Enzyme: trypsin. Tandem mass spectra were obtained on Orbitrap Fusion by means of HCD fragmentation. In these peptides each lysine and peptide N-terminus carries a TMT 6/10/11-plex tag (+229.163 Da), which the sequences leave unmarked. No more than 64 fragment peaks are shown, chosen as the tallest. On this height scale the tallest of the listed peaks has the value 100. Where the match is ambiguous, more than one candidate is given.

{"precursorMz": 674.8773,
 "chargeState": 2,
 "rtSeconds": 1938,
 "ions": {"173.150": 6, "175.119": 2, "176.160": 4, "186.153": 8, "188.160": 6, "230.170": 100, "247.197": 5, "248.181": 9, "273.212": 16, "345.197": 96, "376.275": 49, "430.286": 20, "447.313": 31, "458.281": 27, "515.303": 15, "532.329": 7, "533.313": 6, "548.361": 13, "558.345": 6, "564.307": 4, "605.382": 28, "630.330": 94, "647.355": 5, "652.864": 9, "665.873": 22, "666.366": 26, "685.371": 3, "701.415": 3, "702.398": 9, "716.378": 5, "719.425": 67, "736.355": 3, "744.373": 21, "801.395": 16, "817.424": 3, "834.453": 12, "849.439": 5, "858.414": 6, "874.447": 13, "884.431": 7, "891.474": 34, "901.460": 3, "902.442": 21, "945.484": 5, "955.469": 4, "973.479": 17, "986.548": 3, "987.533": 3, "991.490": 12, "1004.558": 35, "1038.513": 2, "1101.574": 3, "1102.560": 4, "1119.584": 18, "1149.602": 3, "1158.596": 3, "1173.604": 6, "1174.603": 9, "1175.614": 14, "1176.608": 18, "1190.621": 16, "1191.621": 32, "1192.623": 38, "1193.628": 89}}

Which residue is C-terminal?
It is lysine (K).

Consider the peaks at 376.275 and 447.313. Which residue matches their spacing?
The two peaks differ by 71.038; this matches alanine (A), residue mass 71.037.

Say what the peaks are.
376.275 y1 +K | 447.313 y2 +A | 548.361 y3 +T | 605.382 y4 +G | 719.425 y5 +N | 834.453 y6 +D | 891.474 y7 +G | 1004.558 y8 +L | 345.197 b1 +D | 458.281 b2 +L | 515.303 b3 +G | 630.330 b4 +D | 744.373 b5 +N | 801.395 b6 +G | 902.442 b7 +T | 973.479 b8 +A | 701.415 y5-H2O | 702.398 y5-NH3 | 817.424 y6-NH3 | 874.447 y7-NH3 | 986.548 y8-H2O | 987.533 y8-NH3 | 884.431 b7-H2O | 955.469 b8-H2O | 430.286 a2 | 716.378 a5 | 945.484 a8 | 665.873 precursor-H2O++ | 666.366 precursor-NH3++ | 230.170 tag ion

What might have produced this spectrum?
1. DLGDNGTAK (99%)

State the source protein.
GH07286p (Dmel\CG13850, Q9VD14), residues 163 to 171.

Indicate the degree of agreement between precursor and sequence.
A theoretical m/z of 674.8773 puts the error at 0.0 ppm.